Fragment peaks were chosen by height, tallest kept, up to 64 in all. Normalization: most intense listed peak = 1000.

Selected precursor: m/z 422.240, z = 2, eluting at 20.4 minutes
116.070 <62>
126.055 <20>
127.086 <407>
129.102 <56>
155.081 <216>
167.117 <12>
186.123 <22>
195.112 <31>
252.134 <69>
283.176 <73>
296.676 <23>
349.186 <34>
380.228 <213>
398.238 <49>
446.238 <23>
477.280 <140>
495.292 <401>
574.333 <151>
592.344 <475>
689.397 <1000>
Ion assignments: y1 +P (116.070), y4 +PGK (398.238), y5 +P (495.292), y6 +P (592.344), y6++ (296.676), y7 +P (689.397), b2 +GP (155.081), b3 +P (252.134), b4 +P (349.186), b5 +P (446.238), y3-H2O (283.176), y4-H2O (380.228), a2 (127.086), int(PP-CO) (167.117), int(GK) (186.123), int(PP) (195.112), int(PPPGK) (477.280), int(PPPPGK) (574.333)
First choice: GPPPPPGKP, probability 0.90; alternatively GPPPPPPGK, probability 0.05
The evidence is split between these peptides.
PTMs: none
Cleavages seen: 5 of 8
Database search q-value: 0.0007
Measured neutral mass: 842.465 Da

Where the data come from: The sample material stems from Homo sapiens. The sample: strain: CAMA-1; material: cell line; health: breast adenocarcinoma (HR+); treatment: vehicle (DMSO). Note that the peptides were measured with no protease digestion. Instrument for these spectra: LTQ FT.